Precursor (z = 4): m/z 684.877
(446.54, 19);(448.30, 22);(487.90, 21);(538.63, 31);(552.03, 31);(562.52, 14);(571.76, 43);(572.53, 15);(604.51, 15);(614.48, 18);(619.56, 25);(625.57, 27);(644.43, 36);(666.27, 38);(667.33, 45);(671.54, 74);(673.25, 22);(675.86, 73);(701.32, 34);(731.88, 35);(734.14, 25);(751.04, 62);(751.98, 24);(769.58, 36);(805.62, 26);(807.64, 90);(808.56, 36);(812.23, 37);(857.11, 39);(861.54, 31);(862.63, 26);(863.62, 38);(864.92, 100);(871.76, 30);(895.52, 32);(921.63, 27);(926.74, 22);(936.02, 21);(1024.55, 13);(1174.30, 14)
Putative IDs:
1. TFEIIVHQYIQQLVEPALSMLQK(+8) (90%)
Modifications: a heavy SILAC label on K23 | Formula: C120[13C]6H202N28[15N]2O35S | Calculated monoisotopic mass: 2735.4812 Da | Share of listed intensity explained: 24% | Bond coverage: 6 of 22 | Protein match: Interferon-induced GTP-binding protein Mx2 (MX2, P20592) | Organism: Homo sapiens | Observed mass: 2735.479 Da | Order taken from the database: T1-I5, V6-Q12, P16-L18, S19-K23
Peak identities:
(446.54, 19) ?;(448.30, 22) y_8^2;(487.90, 21) ?;(538.63, 31) ?;(552.03, 31) ?;(562.52, 14) y_10^2;(571.76, 43) ?;(572.53, 15) ?;(604.51, 15) b_5;(614.48, 18) y_5;(619.56, 25) ?;(625.57, 27) ?;(644.43, 36) ?;(666.27, 38) ?;(667.33, 45) ?;(671.54, 74) ?;(673.25, 22) ?;(675.86, 73) ?;(701.32, 34) ?;(731.88, 35) ?;(734.14, 25) ?;(751.04, 62) b_12^2;(751.98, 24) ?;(769.58, 36) ?;(805.62, 26) ?;(807.64, 90) b_13^2;(808.56, 36) ?;(812.23, 37) ?;(857.11, 39) b_14^2;(861.54, 31) ?;(862.63, 26) ?;(863.62, 38) ?;(864.92, 100) ?;(871.76, 30) ?;(895.52, 32) y_8;(921.63, 27) b_15^2;(926.74, 22) ?;(936.02, 21) ?;(1024.55, 13) y_9;(1174.30, 14) ?

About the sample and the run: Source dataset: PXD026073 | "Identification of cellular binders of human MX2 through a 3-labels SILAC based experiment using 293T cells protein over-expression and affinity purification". The sample was obtained from Homo sapiens. The sample: strain: 293T; material: cell lysate; extract: streptavidin affinity purification. Enzyme: trypsin. Data acquired on LTQ Orbitrap Velos. Fragment m/z values are accurate only to about 0.5.